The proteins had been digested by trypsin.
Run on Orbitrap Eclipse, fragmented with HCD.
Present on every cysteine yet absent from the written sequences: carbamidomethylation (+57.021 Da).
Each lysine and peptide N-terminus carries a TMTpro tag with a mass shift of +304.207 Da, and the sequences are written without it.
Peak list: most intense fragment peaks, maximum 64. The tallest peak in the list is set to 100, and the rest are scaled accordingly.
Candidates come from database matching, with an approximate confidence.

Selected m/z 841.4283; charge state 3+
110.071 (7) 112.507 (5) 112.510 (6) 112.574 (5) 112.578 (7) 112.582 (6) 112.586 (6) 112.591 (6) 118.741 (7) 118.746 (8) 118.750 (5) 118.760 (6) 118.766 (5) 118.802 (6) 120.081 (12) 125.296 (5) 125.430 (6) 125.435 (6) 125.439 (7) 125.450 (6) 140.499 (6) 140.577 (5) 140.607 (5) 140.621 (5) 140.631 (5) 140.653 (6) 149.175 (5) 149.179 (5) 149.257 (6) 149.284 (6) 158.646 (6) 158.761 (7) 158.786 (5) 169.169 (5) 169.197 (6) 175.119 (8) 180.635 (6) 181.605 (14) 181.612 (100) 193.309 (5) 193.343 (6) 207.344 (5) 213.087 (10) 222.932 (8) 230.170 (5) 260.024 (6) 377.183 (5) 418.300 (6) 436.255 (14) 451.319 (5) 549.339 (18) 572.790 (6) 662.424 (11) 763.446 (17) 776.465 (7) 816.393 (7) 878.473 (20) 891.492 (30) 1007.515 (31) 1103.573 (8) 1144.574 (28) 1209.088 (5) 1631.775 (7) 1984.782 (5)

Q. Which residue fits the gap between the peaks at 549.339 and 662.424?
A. The match is leucine or isoleucine (L/I): gap 113.085, residue mass 113.084.

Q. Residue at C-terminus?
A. R (arginine).

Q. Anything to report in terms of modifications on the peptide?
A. None to report.

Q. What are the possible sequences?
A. MILNDPDFQHEDLNFLTR (confidence 0.99)

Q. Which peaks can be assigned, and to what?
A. y1 175.119, y6 763.446, y7 878.473, y8 1007.515, y9 1144.574, y9 2+ 572.790, y13 1631.775, y13 2+ 816.393, b1 436.255, b2 549.339, b3 662.424, b4 776.465, b5 891.492, b7 1103.573, imm H 110.071, imm F 120.081